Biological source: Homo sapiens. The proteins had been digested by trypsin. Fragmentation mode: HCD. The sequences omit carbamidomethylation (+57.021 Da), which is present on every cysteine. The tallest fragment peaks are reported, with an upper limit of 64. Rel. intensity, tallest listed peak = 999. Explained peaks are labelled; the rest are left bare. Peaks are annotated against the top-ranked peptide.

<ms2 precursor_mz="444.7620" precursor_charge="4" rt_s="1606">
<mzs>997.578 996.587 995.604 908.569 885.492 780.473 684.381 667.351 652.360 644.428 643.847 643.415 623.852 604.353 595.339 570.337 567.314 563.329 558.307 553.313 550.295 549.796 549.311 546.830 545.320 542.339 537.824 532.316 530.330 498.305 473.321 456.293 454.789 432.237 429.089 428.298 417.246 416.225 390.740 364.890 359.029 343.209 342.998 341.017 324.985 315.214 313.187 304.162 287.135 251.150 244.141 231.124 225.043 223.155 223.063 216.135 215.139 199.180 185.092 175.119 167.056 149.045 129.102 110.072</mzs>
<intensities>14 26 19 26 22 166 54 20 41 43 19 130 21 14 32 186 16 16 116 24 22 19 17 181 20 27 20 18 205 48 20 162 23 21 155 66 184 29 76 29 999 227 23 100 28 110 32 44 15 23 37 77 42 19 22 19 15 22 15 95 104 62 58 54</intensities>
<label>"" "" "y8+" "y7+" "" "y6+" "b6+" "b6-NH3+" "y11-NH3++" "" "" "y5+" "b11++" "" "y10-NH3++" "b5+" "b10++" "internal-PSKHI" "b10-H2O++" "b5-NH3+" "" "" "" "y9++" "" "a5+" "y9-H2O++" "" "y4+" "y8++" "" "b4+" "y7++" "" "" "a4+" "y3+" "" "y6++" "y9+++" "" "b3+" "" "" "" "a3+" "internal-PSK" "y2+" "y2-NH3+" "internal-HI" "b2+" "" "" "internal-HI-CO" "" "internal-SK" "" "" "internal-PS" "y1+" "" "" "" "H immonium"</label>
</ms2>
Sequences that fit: {"RSVLNNPSKHIIIER": "99%"}
Molecular formula: C77H134N26O22 | Monoisotopic mass: 1775.0166 Da | Error: +1.3 ppm | Organism: Homo sapiens | Precursor neutral mass: 1775.019 Da | Order taken from the database: R1-S2